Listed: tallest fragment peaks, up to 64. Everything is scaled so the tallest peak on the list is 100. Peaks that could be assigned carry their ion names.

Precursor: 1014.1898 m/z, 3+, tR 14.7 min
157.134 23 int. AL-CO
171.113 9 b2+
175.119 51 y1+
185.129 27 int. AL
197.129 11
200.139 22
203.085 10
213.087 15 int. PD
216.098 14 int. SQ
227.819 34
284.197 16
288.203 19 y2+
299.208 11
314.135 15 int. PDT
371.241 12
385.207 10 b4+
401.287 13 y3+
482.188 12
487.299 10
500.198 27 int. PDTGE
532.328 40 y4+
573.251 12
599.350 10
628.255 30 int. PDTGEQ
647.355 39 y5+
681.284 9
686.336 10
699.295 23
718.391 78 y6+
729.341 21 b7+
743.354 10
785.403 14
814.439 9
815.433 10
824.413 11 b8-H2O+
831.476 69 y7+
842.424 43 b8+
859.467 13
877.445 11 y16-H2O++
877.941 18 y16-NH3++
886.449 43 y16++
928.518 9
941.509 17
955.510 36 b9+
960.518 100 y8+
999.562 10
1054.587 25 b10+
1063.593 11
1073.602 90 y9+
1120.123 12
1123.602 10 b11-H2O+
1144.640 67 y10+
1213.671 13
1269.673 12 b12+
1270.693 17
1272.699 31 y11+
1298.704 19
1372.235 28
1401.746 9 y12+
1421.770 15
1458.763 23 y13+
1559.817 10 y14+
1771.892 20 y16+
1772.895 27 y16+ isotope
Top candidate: LGVDTDQLLVSQPDTGEQALEIADMLIR (0.99)
Modified residues: none
Formula: C130H218N34O47S
Theoretical neutral mass: 3039.5434 Da
Measured neutral mass: 3039.548 Da

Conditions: The sample: material: bacterial colonies isolated from retail chicken meat; medium: selective agar, microaerobic, 37 °C; extract: whole-cell lysate, in-gel trypsin digest. The protease here was trypsin. Spectra from Orbitrap Exploris 240.